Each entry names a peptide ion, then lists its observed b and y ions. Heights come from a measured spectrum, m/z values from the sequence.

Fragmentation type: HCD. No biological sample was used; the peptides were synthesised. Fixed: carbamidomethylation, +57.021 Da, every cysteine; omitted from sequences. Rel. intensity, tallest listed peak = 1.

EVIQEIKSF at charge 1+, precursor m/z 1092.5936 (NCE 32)
229.12[0.34] [b2]
342.20[0.20] [b3]
381.21[0.41] [y3]
470.26[0.30] [b4]
494.30[0.16] [y4]
599.30[1.00] [b5]
623.34[0.08] [y5]
712.39[0.18] [b6]
751.40[0.07] [y6]
864.48[0.09] [y7]
927.51[0.26] [b8]

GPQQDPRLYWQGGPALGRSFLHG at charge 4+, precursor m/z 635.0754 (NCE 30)
155.08[0.08] [b2]
213.10[0.12] [y2]
283.14[0.05] [b3]
326.18[0.01] [y3]
411.20[0.03] [b4]
526.23[0.15] [b5]
527.79[0.05] [y10++]
556.30[0.03] [y11++]
584.81[0.11] [y12++]
621.31[0.06] [b10++]
648.84[0.05] [y13++]
671.36[1.00] [y18+++]
685.34[0.02] [b11++]
709.70[0.04] [y19+++]
741.88[0.04] [y14++]
752.39[0.16] [y20+++]
773.41[0.04] [y7]
795.07[0.11] [y21+++]
886.49[0.04] [y8]
957.53[0.01] [y9]
1006.53[0.02] [y18++]
1054.58[0.01] [y10]
1055.53[0.02] [b9]
1168.62[0.02] [y12]

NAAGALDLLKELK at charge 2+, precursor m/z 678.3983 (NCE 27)
147.11[0.16] [y1]
186.09[0.72] [b2]
257.12[0.41] [b3]
260.20[0.31] [y2]
314.15[0.18] [b4]
385.18[0.21] [b5]
389.24[0.11] [y3]
486.31[0.02] [y8++]
498.27[0.07] [b6]
517.33[0.14] [y4]
521.83[0.03] [y9++]
548.80[0.07] [b11++]
550.34[0.22] [y10++]
585.86[1.00] [y11++]
613.29[0.08] [b7]
621.38[0.35] [y12++]
630.42[0.11] [y5]
726.38[0.06] [b8]
743.50[0.18] [y6]
839.46[0.06] [b9]
858.53[0.39] [y7]
967.56[0.04] [b10]
971.61[0.48] [y8]
1042.65[0.22] [y9]
1096.60[0.26] [b11]
1099.67[0.97] [y10]
1170.71[0.56] [y11]
1209.68[0.14] [b12]

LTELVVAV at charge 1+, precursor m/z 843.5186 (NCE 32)
189.12[0.05] [y2]
215.14[0.22] [b2]
288.19[0.04] [y3]
344.18[1.00] [b3]
457.27[0.65] [b4]
556.33[0.41] [b5]
655.40[0.07] [b6]
726.44[0.04] [b7]

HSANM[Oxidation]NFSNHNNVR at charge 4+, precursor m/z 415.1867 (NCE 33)
175.12[0.47] [y1]
225.10[0.42] [b2]
274.19[0.13] [y2]
279.11[0.10] [b5++]
296.14[0.23] [b3]
320.17[0.48] [y5++]
377.19[0.21] [y6++]
388.23[0.38] [y3]
410.18[0.88] [b4]
420.71[0.58] [y7++]
494.24[0.31] [y8++]
502.27[1.00] [y4]
551.26[0.07] [y9++]
557.21[0.14] [b5]
639.33[0.30] [y5]
671.26[0.07] [b6]
753.38[0.12] [y6]
840.41[0.21] [y7]

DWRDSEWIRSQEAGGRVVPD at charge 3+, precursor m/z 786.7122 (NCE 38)
134.04[0.10] [y1]
231.10[1.00] [y2]
302.11[0.10] [b2]
330.17[0.10] [y3]
458.21[0.12] [b3]
488.20[0.08] [b7++]
573.24[0.10] [b4]
585.34[0.04] [y5]
622.79[0.06] [b9++]
635.83[0.06] [y12++]
699.38[0.13] [y7]
770.42[0.29] [y8]
785.41[0.31] [y14++]
789.32[0.29] [b6]
794.86[0.12] [b12++]
830.38[0.08] [b13++]
849.93[0.06] [y15++]
887.40[0.13] [b15++]
893.45[0.38] [y16++]
950.96[0.31] [y17++]
975.40[0.17] [b7]
1088.48[0.08] [b8]
1114.55[0.25] [y11]

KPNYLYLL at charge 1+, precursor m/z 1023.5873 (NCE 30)
226.15[0.13] [b2]
340.20[0.22] [b3]
503.26[0.27] [b4]
616.35[0.77] [b5]
779.41[1.00] [b6]
892.49[0.68] [b7]

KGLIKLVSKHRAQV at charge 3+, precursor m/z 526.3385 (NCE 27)
305.67[0.22] [y5++]
413.24[0.11] [y7++]
484.34[0.22] [b9++]
610.34[0.33] [y5]
696.45[0.11] [y12++]
724.96[1.00] [y13++]